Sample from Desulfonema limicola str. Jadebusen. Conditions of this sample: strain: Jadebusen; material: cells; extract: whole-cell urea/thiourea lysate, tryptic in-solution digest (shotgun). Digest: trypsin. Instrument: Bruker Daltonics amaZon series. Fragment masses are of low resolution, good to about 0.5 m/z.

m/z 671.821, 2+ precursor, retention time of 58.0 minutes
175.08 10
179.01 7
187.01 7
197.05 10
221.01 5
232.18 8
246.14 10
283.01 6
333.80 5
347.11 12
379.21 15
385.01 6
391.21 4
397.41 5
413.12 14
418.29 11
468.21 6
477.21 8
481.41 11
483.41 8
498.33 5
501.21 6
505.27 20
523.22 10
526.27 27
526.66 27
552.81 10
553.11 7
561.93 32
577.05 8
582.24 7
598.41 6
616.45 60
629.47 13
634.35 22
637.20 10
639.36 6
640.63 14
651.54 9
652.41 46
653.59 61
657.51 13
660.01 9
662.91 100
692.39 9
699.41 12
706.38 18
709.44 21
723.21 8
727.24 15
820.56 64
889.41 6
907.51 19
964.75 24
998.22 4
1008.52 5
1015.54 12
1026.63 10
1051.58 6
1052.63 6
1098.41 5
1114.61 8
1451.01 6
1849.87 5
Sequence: GYASGSFGPTTAAR (confident, 99%)
Theoretical neutral mass: 1341.6313 Da | Bonds covered: 10 of 13 | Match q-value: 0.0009 | Protein: Fumarate hydratase class I (fumA, A0A975BB58) | Location: 426-439 | Taxon: Desulfonema limicola | Measured neutral mass: 1341.627 Da | Residues whose order the peaks leave open: G1-Y2, F7-G8, P9-T10
Marked peaks:
  175.08 y1
  221.01 b2
  246.14 y2
  379.21 b4
  418.29 y4
  501.21 y5-H2O
  505.27 b6-H2O
  523.22 b6
  526.66 y11^2
  552.81 y12-H2O^2
  561.93 y12^2
  598.41 y6-H2O
  616.45 y6
  634.35 y13-H2O^2
  652.41 b7-H2O
  662.91 parent-H2O^2
  699.41 a8
  709.44 b8-H2O
  727.24 b8
  820.56 y8
  889.41 y9-H2O
  907.51 y9
  964.75 y10
  1008.52 b11-H2O
  1026.63 b11
  1051.58 y11